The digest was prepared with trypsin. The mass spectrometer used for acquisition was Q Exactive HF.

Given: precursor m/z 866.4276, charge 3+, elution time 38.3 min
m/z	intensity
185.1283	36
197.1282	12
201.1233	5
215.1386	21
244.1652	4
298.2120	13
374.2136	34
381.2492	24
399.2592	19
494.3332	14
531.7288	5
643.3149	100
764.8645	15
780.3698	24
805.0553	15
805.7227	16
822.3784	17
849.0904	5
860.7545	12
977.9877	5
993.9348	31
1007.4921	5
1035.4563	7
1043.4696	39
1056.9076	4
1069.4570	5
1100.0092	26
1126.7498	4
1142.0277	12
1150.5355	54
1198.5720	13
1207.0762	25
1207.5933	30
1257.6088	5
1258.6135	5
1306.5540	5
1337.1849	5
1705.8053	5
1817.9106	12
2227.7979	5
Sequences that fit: {"AILTLVNNDDRDSYNLHPGDAQR": 0.99}
Modifications: none
Chemical formula: C109H173N35O39
Calculated monoisotopic mass: 2596.2630 Da
Bond coverage: 11 of 22
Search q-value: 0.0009
Precursor neutral mass: 2596.261 Da
Peak assignments: 185.1283 = b2, 197.1282 = int. LT-H2O, 215.1386 = int. LT, 298.2120 = b3, 374.2136 = y3, 381.2492 = b4-H2O, 399.2592 = b4, 494.3332 = b5-H2O, 643.3149 = y6, 764.8645 = y13^2, 780.3698 = y7, 805.0553 = y21^3, 822.3784 = y14^2, 860.7545 = prec-NH3^3, 977.9877 = b17^2, 993.9348 = y17^2, 1007.4921 = y9, 1043.4696 = y18^2, 1100.0092 = y19^2, 1142.0277 = y20-NH3^2, 1150.5355 = y20^2, 1198.5720 = y21-NH3^2, 1207.0762 = y21^2, 1817.9106 = b16